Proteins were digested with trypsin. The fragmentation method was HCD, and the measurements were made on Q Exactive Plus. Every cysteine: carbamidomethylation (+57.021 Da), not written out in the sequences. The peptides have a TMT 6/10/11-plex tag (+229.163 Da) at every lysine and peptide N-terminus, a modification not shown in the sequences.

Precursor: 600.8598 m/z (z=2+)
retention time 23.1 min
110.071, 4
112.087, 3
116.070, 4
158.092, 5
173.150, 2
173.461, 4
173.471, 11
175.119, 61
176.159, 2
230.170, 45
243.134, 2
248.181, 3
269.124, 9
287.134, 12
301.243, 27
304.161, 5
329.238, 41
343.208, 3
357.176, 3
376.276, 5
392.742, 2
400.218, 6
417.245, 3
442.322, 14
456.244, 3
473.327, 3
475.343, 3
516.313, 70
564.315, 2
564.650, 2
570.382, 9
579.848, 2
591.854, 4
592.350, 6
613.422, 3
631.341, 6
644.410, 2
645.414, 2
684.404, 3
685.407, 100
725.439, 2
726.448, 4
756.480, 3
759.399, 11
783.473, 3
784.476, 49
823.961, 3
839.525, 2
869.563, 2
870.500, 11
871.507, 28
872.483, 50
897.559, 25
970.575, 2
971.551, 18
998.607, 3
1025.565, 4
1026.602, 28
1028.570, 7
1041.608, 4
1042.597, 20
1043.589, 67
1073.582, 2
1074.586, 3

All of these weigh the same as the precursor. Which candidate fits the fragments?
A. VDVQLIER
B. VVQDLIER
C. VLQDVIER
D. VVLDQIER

Candidate C. The matched b and y ions number 8 for A, 8 for B, 14 for C and 8 for D.

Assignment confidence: 0.99
Peak identities: b4 (685.41), y4 (516.31), y1 (175.12), y7 (872.48), b5 (784.48), tag ion (230.17), b1 (329.24), b7 (1026.60), a1 (301.24), b6 (897.56), b2 (442.32), y2-NH3 (287.13), y6 (759.40), b3 (570.38), y5 (631.34), y3-NH3 (400.22), p-NH3^2+ (592.35), y1-NH3 (158.09), y2 (304.16), p-H2O^2+ (591.85), Imm-R-NH3 (112.09), int. LQD (357.18), y3 (417.25), a7 (998.61), a5 (756.48), int. LQDV (456.24), int. IE (243.13), a6 (869.56)